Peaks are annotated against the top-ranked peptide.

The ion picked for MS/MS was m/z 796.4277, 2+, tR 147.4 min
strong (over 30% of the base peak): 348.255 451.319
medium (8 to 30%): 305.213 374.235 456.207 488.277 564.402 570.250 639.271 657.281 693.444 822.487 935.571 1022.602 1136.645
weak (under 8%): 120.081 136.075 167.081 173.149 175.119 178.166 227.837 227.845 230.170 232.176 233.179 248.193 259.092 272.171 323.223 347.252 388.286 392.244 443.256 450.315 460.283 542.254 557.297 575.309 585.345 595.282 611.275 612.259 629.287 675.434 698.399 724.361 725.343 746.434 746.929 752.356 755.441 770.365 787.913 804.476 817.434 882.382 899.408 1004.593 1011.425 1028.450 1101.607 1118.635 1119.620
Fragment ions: internal EE (259.092), tag ion (305.213), y1 (451.319), b1 (456.207), a2 (542.254), y2 (564.402), b2 (570.250), a3 (629.287), b3-H2O (639.271), b3 (657.281), y3-H2O (675.434), y3 (693.444), b4-H2O (752.356), b4 (770.365), prec-NH3^2+ (787.913), y4-H2O (804.476), y4 (822.487), b5-NH3 (882.382), b5 (899.408), y5 (935.571), y6-H2O (1004.593), b6-NH3 (1011.425), y6 (1022.602), b6 (1028.450), y7-H2O (1118.635), y7-NH3 (1119.620), y7 (1136.645)
Putative peptide: (+304.21)-C(+47.98)NSLEEIK(+304.21), 90%
Elemental formula: C54[13C]14H116N12[15N]4O24S; Cleavages seen: 7 of 7; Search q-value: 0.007; Organism: Homo sapiens; Residues the ladder does not order: none

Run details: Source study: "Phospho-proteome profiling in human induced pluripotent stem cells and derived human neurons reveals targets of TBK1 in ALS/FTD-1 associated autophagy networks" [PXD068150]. Sample from Homo sapiens. Sample details: method: TMTpro 18-plex, Orbitrap HCD MS2. Peptides were generated by digestion with trypsin. Peptides were fragmented with HCD.